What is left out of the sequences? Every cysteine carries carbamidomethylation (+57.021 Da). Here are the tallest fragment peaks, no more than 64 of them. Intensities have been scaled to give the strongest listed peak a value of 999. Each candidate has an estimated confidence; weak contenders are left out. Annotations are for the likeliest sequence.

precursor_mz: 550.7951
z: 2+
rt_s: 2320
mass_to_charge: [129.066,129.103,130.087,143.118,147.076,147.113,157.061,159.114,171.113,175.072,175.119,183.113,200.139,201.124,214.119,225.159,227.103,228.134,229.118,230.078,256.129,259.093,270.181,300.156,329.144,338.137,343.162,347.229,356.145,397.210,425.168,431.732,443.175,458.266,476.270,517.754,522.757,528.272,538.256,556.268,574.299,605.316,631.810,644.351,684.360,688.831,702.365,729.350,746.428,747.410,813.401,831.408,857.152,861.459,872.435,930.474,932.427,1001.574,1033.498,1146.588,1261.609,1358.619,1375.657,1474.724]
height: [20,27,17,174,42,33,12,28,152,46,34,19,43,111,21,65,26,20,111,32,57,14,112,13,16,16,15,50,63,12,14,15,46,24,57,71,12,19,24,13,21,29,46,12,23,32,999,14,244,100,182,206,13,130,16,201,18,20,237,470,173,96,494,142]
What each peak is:
- 147.113: y1
- 347.229: y3
- 476.270: y4
- 605.316: y5
- 702.365: y6
- 831.408: y7
- 930.474: y8
- 171.113: b2
- 270.181: b3
- 129.103: y1-H2O
- 130.087: y1-NH3
- 458.266: y4-H2O
- 684.360: y6-H2O
- 813.401: y7-H2O
- 143.118: a2
- 183.113: SL-H2O internal
- 201.124: SL internal
- 227.103: EP internal
- 229.118: VE internal
- 259.093: EE internal
- 338.137: EPE-H2O internal
- 356.145: EPE internal
- 443.175: PEES internal
Potential peptides:
- GLVEPEESLK (prob. 0.99)
Formula: C48H81N11O18
Theoretical neutral mass: 1099.5761 Da
Matched intensity: 48%
Bonds covered: 7 of 9
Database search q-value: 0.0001
Protein match: Uncharacterized protein (PF3D7_1323600, Q8IE81)
Species: Plasmodium falciparum
Neutral mass: 1099.576 Da

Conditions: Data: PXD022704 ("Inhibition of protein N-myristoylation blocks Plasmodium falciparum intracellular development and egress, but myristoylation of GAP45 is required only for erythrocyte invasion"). organism=Plasmodium falciparum 3D7. Recorded for this sample: strain: 3D7; material: schizont-stage parasites (saponin-lysed infected erythrocytes); treatment: vehicle (DMSO); time: 11 hours labelling, 34 to 45 hours post-invasion; medium: RPMI 1640 with Albumax II; extract: YnMyr-labelled proteins, neutravidin enriched. Digestion: trypsin. MS used: Q Exactive.